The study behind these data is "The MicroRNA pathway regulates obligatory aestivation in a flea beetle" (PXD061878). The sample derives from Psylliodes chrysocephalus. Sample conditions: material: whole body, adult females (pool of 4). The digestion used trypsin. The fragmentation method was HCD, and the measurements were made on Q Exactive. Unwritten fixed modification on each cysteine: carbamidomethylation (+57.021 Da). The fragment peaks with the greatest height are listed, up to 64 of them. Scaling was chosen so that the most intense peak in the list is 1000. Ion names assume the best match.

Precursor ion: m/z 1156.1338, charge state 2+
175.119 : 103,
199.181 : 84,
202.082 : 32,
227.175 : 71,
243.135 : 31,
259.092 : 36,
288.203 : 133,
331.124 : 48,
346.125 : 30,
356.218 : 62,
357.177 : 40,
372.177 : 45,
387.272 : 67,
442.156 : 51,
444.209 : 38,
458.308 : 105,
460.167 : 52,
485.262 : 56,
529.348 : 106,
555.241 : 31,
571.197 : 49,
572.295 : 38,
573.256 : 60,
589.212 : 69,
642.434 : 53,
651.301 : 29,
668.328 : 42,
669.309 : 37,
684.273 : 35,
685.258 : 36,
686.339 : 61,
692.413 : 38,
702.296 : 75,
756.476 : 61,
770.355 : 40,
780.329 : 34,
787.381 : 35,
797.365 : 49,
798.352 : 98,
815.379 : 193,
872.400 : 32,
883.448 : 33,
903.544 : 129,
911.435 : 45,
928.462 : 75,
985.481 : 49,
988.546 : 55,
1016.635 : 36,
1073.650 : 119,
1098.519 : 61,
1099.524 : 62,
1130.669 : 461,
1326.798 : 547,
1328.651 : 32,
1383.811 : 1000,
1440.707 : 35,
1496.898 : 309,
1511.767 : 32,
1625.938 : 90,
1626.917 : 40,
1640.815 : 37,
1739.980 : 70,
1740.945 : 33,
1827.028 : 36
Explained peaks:
175.119	y1+
199.181	a2+
202.082	int(SN)
227.175	b2+
243.135	int(IE)
259.092	int(EE)
288.203	y2+
331.124	int(ESN)
346.125	int(EES)
356.218	b3+
357.177	int(NEL)
372.177	int(IEE)
387.272	y3+
444.209	int(SNEL)
458.308	y4+
460.167	int(EESN)
485.262	b4+
529.348	y5+
572.295	b5+
642.434	y6+
668.328	b6-H2O+
669.309	b6-NH3+
686.339	b6+
692.413	y14++
756.476	y7+
787.381	a7+
797.365	b7-H2O+
798.352	b7-NH3+
815.379	b7+
903.544	y8+
911.435	b8-NH3+
928.462	b8+
985.481	b9+
1016.635	y9+
1073.650	y10+
1130.669	y11+
1326.798	y13+
1383.811	y14+
1496.898	y15+
1625.938	y16+
1739.980	y17+
1827.028	y18+
Best match: LIEESNELGPVGGIFNLAAVLR
Certainty: very high, 99%
Modified residues: none
Chemical formula: C104H171N27O32
Precursor error: -2.3 ppm
Backbone bonds with an ion: 19 of 21
From protein: Fatty acid synthase (PSYICH_LOCUS15116, A0A9P0DBQ1)
Position in protein: 1845-1866
Species: Psylliodes chrysocephalus
Order not shown by the fragments: P10-V11